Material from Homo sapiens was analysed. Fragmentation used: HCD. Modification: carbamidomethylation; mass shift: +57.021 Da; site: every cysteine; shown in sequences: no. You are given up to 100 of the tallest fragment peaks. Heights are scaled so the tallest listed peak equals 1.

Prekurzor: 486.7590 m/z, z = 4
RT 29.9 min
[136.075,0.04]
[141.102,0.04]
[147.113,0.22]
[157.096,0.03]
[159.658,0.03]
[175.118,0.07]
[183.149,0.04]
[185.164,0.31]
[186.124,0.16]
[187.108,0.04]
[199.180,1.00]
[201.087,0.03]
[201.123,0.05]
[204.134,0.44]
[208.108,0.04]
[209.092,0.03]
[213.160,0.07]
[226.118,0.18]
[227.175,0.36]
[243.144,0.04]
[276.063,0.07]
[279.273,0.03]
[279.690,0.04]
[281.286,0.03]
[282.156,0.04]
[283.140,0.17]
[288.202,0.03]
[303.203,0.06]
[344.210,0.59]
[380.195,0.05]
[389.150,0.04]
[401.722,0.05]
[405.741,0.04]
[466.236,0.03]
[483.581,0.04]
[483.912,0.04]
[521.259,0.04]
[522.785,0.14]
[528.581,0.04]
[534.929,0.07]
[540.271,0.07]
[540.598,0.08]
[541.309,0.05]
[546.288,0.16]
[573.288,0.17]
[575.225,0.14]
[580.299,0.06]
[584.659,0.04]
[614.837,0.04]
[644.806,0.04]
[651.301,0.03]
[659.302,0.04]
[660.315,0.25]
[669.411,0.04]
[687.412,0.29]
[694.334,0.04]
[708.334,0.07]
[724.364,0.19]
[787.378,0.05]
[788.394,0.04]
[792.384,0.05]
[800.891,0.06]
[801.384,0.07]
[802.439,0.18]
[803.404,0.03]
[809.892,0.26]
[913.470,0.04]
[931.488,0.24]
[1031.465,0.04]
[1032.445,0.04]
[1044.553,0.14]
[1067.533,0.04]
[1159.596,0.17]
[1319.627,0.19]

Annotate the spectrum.
* 147.113 = y1 +K
* 204.134 = y2 +G
* 303.203 = y3 +V
* 279.690 = y5^2 +RV
* 687.412 = y6 +E
* 344.210 = y6^2
* 802.439 = y7 +D
* 401.722 = y7^2
* 931.488 = y8 +E
* 1044.553 = y9 +L
* 522.785 = y9^2
* 1159.596 = y10 +D
* 580.299 = y10^2
* 1319.627 = y11 +C
* 660.315 = y11^2
* 724.364 = y12^2 +K
* 521.259 = y13^3 +N
* 809.892 = y14^2 +G
* 540.271 = y14^3
* 573.288 = y15^3 +V
* 227.175 = b2 +IL
* 186.124 = y2-H2O
* 187.108 = y2-NH3
* 669.411 = y6-H2O
* 913.470 = y8-H2O
* 651.301 = y11-H2O^2
* 800.891 = y14-H2O^2
* 801.384 = y14-NH3^2
* 199.180 = a2
* 157.096 = internal VG
* 185.164 = internal LV-CO
* 213.160 = internal LV
* 243.144 = internal NK
* 276.063 = internal CD
* 389.150 = internal CDL

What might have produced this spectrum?
ILVGNKCDLEDERVVGK (firm)

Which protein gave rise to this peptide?
Ras-related protein Rap-1A (RAP1A, P62834), residues 112 to 128 (other genes whose proteins hold it: 2).

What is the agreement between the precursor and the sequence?
Against the calculated m/z of 486.7609, the error is -4.0 ppm.

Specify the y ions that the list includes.
y1, y2, y3, y5, y6, y7, y8, y9, y10, y11, y12, y13, y14 and y15.